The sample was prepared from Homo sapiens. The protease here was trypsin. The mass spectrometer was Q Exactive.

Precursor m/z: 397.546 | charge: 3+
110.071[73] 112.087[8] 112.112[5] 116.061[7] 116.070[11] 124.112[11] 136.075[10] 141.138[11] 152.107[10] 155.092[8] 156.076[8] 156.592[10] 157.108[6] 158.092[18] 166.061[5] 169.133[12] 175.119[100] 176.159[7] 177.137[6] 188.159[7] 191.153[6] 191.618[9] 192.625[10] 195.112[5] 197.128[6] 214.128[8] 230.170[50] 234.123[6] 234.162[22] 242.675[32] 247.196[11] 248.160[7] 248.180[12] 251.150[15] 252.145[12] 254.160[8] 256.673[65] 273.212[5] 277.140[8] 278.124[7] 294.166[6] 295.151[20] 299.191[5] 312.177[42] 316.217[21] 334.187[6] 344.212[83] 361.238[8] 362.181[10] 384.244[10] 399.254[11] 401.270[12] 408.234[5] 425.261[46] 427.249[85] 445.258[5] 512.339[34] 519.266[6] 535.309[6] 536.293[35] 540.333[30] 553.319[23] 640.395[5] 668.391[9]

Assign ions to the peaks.
y1 +R 175.119 | y2 +H 312.177 | y2 2+ 156.592 | y3 +L 425.261 | y4 +Q 553.319 | b1 +(+229.16)-N 344.212 | y1-H2O 157.108 | y1-NH3 158.092 | y2-H2O 294.166 | y2-NH3 295.151 | y3-NH3 408.234 | y4-H2O 535.309 | y4-NH3 536.293 | b2-H3PO4 427.249 | b3-H3PO4 540.333 | b4-H3PO4 668.391 | a1 316.217 | int. LH 251.150 | Imm-H 110.071 | Imm-R-NH3 112.087 | intact tag 230.170

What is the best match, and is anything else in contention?
(+229.16)-NT(+79.97)LQLHR
Match probability: 0.99

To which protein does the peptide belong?
Large ribosomal subunit protein eL15 (RPL15, P61313), residues 196 to 202.

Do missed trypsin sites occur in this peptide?
No missed sites.